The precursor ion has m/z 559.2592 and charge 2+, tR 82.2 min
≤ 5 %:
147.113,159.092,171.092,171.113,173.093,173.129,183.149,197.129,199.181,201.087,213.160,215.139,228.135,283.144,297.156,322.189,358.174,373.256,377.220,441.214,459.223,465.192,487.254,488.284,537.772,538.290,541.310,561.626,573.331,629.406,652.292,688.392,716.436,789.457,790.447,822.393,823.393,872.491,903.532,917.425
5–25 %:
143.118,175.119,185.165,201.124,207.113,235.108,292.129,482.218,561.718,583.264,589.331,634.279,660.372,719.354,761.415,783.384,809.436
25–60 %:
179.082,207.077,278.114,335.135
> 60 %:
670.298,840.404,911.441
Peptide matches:
#1 [+43.0058]-YAGLSTC[+57.0215]FR (confidence 0.99)
Modifications: carbamylation on the N-terminus and carbamidomethylation on C7
Formula: C48H72N14O15S
Mass error: +1.4 ppm
Backbone bonds with an ion: 8 of 8
Species: Homo sapiens
Measured neutral mass: 1116.504 Da
Peak labels: y1 175.119; y2 322.189; y3 482.218; y4 583.264; y5 670.298; y6 783.384; y7 840.404; y8 911.441; b1 207.077; b2 278.114; b3 335.135; y3-NH3 465.192; y5-H2O 652.292; y7-H2O 822.393; a1 179.082; int. GL-CO 143.118; int. GL 171.113; int. LS-CO 173.129; int. LS 201.124

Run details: Source organism: Homo sapiens. Sample details: strain: NB4; material: cells; medium: RPMI-1640; method: label-free nanoLC-MS/MS, Q Exactive, Top10 HCD. The sample was digested using trypsin. Ion dissociation was performed by HCD.